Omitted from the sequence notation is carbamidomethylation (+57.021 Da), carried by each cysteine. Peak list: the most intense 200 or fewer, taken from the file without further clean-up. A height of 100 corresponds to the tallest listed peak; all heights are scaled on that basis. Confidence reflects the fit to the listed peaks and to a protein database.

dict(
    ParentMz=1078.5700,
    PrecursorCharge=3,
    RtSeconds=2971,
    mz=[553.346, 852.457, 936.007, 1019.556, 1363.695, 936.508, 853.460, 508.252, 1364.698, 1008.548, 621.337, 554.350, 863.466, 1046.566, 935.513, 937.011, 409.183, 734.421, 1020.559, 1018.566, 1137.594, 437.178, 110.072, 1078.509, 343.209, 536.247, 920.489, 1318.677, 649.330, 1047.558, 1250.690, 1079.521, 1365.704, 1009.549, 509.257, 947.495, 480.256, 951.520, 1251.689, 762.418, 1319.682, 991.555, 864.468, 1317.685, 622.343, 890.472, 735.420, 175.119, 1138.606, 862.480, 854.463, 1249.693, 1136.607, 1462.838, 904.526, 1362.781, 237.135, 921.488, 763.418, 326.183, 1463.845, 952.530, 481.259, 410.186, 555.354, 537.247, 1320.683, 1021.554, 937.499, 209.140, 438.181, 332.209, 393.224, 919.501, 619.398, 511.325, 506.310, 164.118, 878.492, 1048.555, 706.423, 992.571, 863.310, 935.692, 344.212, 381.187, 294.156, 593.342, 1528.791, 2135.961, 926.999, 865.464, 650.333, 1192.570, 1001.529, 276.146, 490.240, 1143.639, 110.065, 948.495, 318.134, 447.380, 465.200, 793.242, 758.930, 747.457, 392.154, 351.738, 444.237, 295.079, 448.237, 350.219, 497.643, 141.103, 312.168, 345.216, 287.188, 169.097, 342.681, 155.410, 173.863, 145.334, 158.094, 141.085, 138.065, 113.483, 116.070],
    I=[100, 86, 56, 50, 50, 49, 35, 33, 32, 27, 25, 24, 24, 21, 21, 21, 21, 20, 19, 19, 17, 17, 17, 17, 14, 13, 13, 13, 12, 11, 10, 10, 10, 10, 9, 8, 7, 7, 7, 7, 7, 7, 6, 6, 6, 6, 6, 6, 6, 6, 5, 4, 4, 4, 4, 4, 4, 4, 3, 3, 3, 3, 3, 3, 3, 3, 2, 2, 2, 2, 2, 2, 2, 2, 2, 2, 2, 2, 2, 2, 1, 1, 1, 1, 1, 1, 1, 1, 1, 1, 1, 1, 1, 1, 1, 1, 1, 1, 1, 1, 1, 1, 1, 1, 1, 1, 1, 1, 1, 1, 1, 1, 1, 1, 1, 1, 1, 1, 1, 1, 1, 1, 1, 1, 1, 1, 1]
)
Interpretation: [Carbamyl]-KAGAYAAALQGYRDGVHVLLQGVPSDPLPAR
ID confidence: 0.90
Mods: carbamylation on the N-terminus
Molecular formula: C144H229N43O42
Monoisotopic mass: 3232.7105 Da
Error: -6.9 ppm
Bonds covered: 10 of 30
Protein's organism: Homo sapiens
Order not fixed by the main ion series: K1-R13, D14-V18, P24-D26, P27-L28, P29-A30
What each peak is:
- 110.072: imm H
- 158.094: y1-17
- 175.119: y1
- 294.156: int GVH
- 326.183: y3-17
- 343.209: y3
- 344.212: y3 isotope
- 350.219: int HVL
- 393.224: int GVHV
- 409.183: int DGVH
- 410.186: int DGVH isotope
- 553.346: y5
- 554.350: y5 isotope
- 555.354: y5 2nd isotope
- 852.457: y8
- 853.460: y8 isotope
- 854.463: y8 2nd isotope
- 926.999: y18-17^2+
- 935.513: y18^2+
- 951.520: y9
- 952.530: y9 isotope
- 1008.548: y10
- 1009.549: y10 isotope
- 1136.607: y11
- 1249.693: y12
- 1362.781: y13

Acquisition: The sample was sourced from Homo sapiens. Fragmentation by HCD.